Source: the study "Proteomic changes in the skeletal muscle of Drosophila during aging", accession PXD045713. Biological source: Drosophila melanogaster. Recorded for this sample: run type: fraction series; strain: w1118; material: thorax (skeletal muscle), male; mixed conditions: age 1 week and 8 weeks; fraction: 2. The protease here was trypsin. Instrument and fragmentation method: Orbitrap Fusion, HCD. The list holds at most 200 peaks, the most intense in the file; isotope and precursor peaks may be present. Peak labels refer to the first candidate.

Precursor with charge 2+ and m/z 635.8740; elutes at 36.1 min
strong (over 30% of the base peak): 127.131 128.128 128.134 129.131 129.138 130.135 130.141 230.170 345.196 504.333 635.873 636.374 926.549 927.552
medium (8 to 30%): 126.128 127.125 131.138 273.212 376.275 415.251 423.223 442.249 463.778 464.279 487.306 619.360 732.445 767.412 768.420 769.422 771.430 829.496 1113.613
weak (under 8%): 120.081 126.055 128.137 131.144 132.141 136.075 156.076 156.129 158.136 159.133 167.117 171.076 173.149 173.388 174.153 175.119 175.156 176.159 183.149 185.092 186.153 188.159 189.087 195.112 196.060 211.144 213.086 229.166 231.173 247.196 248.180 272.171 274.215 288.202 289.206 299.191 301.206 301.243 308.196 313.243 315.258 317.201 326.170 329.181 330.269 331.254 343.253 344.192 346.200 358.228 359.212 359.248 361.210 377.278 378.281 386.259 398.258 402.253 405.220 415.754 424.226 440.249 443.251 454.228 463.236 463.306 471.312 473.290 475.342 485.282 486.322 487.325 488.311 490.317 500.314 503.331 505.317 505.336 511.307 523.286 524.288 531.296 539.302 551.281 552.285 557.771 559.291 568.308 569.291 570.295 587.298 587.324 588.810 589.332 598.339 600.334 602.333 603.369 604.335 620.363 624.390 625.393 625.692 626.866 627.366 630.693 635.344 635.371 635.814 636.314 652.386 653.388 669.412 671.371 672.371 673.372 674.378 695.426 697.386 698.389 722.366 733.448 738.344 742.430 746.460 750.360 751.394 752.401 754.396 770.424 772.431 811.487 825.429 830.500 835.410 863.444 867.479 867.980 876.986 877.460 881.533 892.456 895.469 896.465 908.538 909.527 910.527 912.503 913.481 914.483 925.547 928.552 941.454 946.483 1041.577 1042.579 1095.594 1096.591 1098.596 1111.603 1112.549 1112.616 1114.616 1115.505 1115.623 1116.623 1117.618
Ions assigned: y1 = 376.275, y2 = 504.333, y3 = 619.360, y4 = 732.445, y5 = 829.496, y5^2 = 415.251, y6 = 926.549, y6^2 = 463.778, b1 = 345.196, b2 = 442.249, b3 = 539.302, b4 = 652.386, b5 = 767.412, b6 = 895.469, y1-17 = 359.248, y2-18 = 486.322, y2-17 = 487.306, y3-17 = 602.333, y5-18 = 811.487, y6-18 = 908.538, y6-17 = 909.527, b6-18 = 877.460, a1 = 317.201, a3 = 511.307, a4 = 624.390, a6 = 867.479, parent-18^2 = 626.866, parent^2 = 635.873, int(PP-28) = 167.117, int(PI-28) = 183.149, int(PP) = 195.112, int(PI) = 211.144, int(PPI) = 308.196, int(PID) = 326.170, int(PPID) = 423.223, int(PIDQ) = 454.228, int(PPIDQ) = 551.281, cleaved tag = 230.170, tag reporter = 126.128, tag reporter = 127.125, tag reporter = 127.131, tag reporter = 128.128, tag reporter = 128.134, tag reporter = 128.137, tag reporter = 129.131, tag reporter = 129.138, tag reporter = 130.135, tag reporter = 130.141, tag reporter = 131.138, tag reporter = 131.144, tag reporter+i = 132.141, cleaved tag+i = 231.173, b1+i = 346.200, y1+i = 377.278, y1+2i = 378.281, y5^2+i = 415.754, int(PPID)+i = 424.226, b2+i = 443.251, y6^2+i = 464.279, y2-18+i = 487.325, y2-17+i = 488.311, y2+i = 505.336, int(PPIDQ)+i = 552.285, y3+i = 620.363, a4+i = 625.393, parent-18^2+i = 627.366, parent^2+i = 636.374, b4+i = 653.388, y4+i = 733.448, b5+i = 768.420, y5+i = 830.500, b6+i = 896.465, y6-17+i = 910.527, y6+i = 927.552, y6+2i = 928.552
Proposed sequence: (tmt)-DPPIDQK(tmt) [99%]
Mods: a TMT 6/10/11-plex tag on the N-terminus and a TMT 6/10/11-plex tag on K7
Molecular formula: C51[13C]8H97N11[15N]2O17
Share of listed intensity explained: 80%
Cleavages seen: 6 of 6
Stretches of unproven order: none